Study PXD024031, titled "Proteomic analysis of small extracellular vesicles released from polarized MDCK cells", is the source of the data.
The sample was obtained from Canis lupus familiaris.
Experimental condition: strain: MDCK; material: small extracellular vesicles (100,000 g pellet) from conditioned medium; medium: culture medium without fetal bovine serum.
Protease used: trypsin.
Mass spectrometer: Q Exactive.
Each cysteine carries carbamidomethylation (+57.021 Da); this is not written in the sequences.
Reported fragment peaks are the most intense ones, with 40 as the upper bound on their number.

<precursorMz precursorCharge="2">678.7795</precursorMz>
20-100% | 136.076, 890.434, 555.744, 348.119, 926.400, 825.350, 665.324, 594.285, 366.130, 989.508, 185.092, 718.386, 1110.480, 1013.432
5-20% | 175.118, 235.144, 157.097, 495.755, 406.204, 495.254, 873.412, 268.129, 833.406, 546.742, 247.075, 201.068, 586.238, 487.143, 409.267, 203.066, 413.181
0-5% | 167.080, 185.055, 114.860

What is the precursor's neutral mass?
Using (m/z − 1.00728) × 2, the mass is 1355.544 Da.

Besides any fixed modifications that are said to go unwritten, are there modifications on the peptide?
Modifications to report: none.

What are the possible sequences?
MDPSTCASTGSSR, probability 99%

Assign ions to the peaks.
555.74: y11(2+) | 926.40: y9 | 825.35: y8 | 665.32: y7 | 594.29: y6 | 1110.48: y11 | 1013.43: y10 | 175.12: y1 | 406.20: y4 | 546.74: y11-H2O(2+) | 247.08: b2 | 413.18: y8(2+)

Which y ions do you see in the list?
y1, y4, y6, y7, y8, y9, y10 and y11.

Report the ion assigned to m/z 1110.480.
The peak at m/z 1110.480 is the ion y11, which here means the last 11 residues (PSTCASTGSSR), charge 1+.